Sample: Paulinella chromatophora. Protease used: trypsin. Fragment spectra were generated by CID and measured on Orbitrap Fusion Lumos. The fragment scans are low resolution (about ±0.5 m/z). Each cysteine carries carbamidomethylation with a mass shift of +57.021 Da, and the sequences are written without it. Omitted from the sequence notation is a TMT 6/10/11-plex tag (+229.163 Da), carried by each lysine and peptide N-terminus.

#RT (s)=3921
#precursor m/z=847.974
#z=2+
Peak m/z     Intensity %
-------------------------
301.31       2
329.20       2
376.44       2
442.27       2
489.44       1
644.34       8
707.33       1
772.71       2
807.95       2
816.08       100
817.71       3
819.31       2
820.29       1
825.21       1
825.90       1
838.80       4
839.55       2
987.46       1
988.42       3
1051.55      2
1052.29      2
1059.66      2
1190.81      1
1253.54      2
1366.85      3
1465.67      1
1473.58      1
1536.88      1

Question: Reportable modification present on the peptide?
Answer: Yes - oxidation on M9.

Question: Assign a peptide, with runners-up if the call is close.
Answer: VLSDQSEAM(ox)LK
Est. probability: 0.99

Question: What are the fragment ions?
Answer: 442.27: b2, 644.34: b4, 707.33: y4, 819.31: y5-NH3, 820.29: y5-NH3 13C, 838.80: precursor-H2O++, 988.42: b7, 1051.55: y7, 1059.66: b8, 1366.85: y10

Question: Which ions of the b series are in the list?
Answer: b2, b4, b7 and b8.

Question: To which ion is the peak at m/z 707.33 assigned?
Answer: m/z 707.33: y4, the last 4 residues (AMLK), charge 1+.

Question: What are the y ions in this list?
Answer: y4, y7 and y10.

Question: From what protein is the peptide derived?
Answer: ATP synthase subunit alpha (atpA, B1X3Y6), residues 481 to 491.